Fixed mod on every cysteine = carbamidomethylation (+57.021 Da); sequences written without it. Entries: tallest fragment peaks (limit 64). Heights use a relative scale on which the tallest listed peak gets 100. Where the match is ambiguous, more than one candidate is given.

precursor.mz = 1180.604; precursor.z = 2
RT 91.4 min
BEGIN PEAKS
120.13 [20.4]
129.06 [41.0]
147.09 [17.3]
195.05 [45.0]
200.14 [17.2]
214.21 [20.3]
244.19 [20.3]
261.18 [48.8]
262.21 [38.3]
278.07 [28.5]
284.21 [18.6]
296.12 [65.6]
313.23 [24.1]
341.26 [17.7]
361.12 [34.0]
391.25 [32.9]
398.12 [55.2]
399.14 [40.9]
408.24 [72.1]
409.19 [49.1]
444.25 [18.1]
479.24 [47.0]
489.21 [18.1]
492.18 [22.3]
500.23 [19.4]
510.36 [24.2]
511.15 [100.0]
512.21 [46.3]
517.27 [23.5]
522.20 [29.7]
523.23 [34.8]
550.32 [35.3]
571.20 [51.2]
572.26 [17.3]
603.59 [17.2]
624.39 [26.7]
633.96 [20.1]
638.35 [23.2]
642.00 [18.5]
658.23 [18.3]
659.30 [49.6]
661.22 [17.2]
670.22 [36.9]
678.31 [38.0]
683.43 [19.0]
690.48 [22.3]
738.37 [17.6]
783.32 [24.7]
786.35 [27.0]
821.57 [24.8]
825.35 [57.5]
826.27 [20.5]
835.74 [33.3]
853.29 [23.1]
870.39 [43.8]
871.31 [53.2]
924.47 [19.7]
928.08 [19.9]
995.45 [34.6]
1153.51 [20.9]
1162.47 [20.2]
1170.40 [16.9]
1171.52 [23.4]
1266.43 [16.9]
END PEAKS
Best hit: GHTLTQSQNDALVAVFQAAFNK
Match probability: 99%
Chemical formula: C104H162N30O33
Calculated mass: 2359.1921 Da
Explained intensity: 40%
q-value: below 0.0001
Neutral mass: 2359.193 Da
Order not fixed by the main ion series: G1-H2, L4-T5, S7-Q8, N9-A11
Peaks accounted for:
imm F	120.13
y1-H2O	129.06
y1	147.09
b2	195.05
y2-NH3	244.19
y2	261.18
b3-H2O	278.07
b3	296.12
y3	408.24
y4	479.24
b5-H2O	492.18
b5	510.36
y5	550.32
b12^2+	633.96
b6	638.35
y6-NH3	661.22
y6	678.31
b13^2+	683.43
y7	825.35
y7 isotope	826.27
b8	853.29
y8	924.47
y9	995.45
b11	1153.51
precursor-H2O^2+	1171.52

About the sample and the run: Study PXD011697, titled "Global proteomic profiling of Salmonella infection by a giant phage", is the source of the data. The sample analysed here came from Salmonella phage SPN3US. Experimental condition: material: cells; medium: M9CA medium with glucose. Digestion protease: trypsin. Instrument: Orbitrap Fusion Lumos. Fragments were measured at unit resolution, so match them within 0.5 m/z.